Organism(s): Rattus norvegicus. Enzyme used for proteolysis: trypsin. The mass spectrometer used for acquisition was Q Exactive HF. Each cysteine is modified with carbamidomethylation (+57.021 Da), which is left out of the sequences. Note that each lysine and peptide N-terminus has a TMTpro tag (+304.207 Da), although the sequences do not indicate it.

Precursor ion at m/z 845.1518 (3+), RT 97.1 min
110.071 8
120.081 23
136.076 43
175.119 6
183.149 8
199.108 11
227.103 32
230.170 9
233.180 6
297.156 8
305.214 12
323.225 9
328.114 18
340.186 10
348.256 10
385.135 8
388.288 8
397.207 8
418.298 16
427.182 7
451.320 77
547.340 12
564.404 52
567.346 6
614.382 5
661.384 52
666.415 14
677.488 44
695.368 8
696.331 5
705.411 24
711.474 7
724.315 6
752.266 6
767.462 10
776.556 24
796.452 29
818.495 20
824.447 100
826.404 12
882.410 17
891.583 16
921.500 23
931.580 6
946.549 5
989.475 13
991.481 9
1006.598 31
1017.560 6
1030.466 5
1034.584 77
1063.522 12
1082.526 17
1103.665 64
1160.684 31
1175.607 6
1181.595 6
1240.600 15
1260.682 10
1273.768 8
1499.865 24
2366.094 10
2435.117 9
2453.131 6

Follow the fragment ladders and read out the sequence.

Precursor record: m/z 845.1518 | charge 3+ | neutral mass 2532.434 Da.

y series (read from the C-terminus; start 19.018, water plus a proton):
y1 451.320: +432.302 = K(+304.21)
y2 564.404: +113.084 = L/I
y3 677.488: +113.084 = L/I
y4 776.556: +99.068 = V
y5 891.583: +115.027 = D
y7 1103.665: +212.082 = a mass that would fit D + P
y8 1160.684: +57.019 = G
y9 1273.768: +113.084 = L/I
y11 1499.865: +226.097 = a mass that would fit E + P
From the final y ion to the whole peptide (MH+): 1033.58 = a gap (residues unknown)

b ladder, read from the N-terminal end, beginning with a proton (1.007):
b1 418.298: +417.291 = L/I with the terminal +304.21
b2 547.340: +129.042 = E
b3 661.384: +114.044 = N
b4 824.447: +163.063 = Y
b5 921.500: +97.053 = P
b6 1034.584: +113.084 = L/I
b8 1260.682: +226.098 = a mass that would fit E + P

So far the sequence reads LENYPL<226.098>LG<212.082>DVLLK, with masses in place of the unread parts. Any L could be I.

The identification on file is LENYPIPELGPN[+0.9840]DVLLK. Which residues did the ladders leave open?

226.098 Da is PE, whose residues add up to 226.095.
212.082 Da is PN[+0.9840], whose residues add up to 212.080.
Peptide mass: 2532.434 Da (calculated).

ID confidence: almost certain, 99%
Peak identities: 136.08 -> imm. Y | 199.11 -> PE-CO internal | 227.10 -> PE internal | 305.21 -> cleaved tag | 328.11 -> PN[+0.9840]D internal | 340.19 -> IPE internal | 385.14 -> GPN[+0.9840]D internal | 397.21 -> PELG internal | 418.30 -> b1 | 427.18 -> PN[+0.9840]DV internal | 451.32 -> y1 | 547.34 -> b2 | 564.40 -> y2 | 661.38 -> b3 | 677.49 -> y3 | 776.56 -> y4 | 796.45 -> a4 | 824.45 -> b4 | 891.58 -> y5 | 921.50 -> b5 | 1017.56 -> b6-NH3 | 1034.58 -> b6 | 1103.67 -> y7 | 1160.68 -> y8 | 1260.68 -> b8 | 1273.77 -> y9 | 1499.87 -> y11